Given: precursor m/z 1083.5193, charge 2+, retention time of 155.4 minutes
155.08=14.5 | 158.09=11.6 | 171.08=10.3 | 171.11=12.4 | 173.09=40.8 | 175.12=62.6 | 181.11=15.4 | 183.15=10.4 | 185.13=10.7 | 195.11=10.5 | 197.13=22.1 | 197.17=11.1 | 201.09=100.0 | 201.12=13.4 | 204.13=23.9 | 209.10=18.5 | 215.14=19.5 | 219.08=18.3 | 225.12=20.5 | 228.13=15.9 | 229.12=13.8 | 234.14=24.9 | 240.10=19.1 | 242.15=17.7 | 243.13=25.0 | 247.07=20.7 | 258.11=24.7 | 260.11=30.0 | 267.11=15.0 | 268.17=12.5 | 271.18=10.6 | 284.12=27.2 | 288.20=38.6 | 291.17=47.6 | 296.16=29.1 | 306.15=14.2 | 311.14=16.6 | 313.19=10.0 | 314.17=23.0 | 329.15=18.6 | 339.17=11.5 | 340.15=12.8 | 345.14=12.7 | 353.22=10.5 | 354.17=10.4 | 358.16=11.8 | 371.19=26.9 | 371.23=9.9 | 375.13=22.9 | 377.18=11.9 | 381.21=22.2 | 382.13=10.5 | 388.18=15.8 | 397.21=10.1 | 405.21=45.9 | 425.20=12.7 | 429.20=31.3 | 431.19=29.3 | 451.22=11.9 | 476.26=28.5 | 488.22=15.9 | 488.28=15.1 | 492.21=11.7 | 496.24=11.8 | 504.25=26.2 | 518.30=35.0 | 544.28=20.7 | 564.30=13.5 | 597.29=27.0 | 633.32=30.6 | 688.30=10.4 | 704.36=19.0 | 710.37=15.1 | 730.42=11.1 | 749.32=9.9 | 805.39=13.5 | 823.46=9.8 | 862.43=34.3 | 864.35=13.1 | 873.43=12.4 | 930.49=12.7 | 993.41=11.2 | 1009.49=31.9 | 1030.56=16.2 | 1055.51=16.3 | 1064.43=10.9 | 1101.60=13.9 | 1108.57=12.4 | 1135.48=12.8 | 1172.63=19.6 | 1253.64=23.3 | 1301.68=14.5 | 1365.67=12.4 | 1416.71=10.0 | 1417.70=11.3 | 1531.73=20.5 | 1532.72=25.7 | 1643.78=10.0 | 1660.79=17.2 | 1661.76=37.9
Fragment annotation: {"204.13": "y2 +GK", "291.17": "y3 +S", "405.21": "y4 +N", "518.30": "y5 +L", "633.32": "y6 +D", "704.36": "y7 +A", "862.43": "y9 +GT", "1009.49": "y10 +F", "1108.57": "y11 +V", "1365.67": "y13 +EQ", "201.09": "b2 +AE", "314.17": "b3 +L", "429.20": "b4 +D", "688.30": "b6 +MQ", "388.18": "y4-NH3", "296.16": "b3-H2O", "173.09": "a2", "306.15": "internal-FGT", "340.15": "internal-ELD-H2O", "345.14": "internal-GTAD", "358.16": "internal-ELD", "371.19": "internal-QLE", "375.13": "internal-DMQ", "377.18": "internal-FGTA", "488.22": "internal-LDMQ"}
Leading candidate: AELDMQLEQVFGTADLNSGK (0.99)
Theoretical neutral mass: 2165.0310 Da
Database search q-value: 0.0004
Organism: Chlamydomonas reinhardtii
Observed mass: 2165.024 Da
Residues the ladder does not order: A1-E2, M5-Q6, E8-Q9, G12-T13, G19-K20

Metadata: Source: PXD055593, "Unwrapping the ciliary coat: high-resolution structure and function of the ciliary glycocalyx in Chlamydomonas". Source organism: Chlamydomonas reinhardtii. The study characterises the ciliary glycocalyx of Chlamydomonas reinhardtii, whose main component is the mucin-like glycoprotein FMG1B, using cryo-EM, cryo-ET and proteomics, and compares wild type with fmg1b and fmg1a-fmg1b mutants. The runs deposited here are in-source CID LC-MS/MS analyses of isolated cilia from the wild-type strain, used to identify N-glycosites of FMG1B. Conditions of this sample: strain: M32; genotype: wild type; material: isolated cilia. Digestion: trypsin. Instrument and fragmentation method: Q Exactive HF, HCD.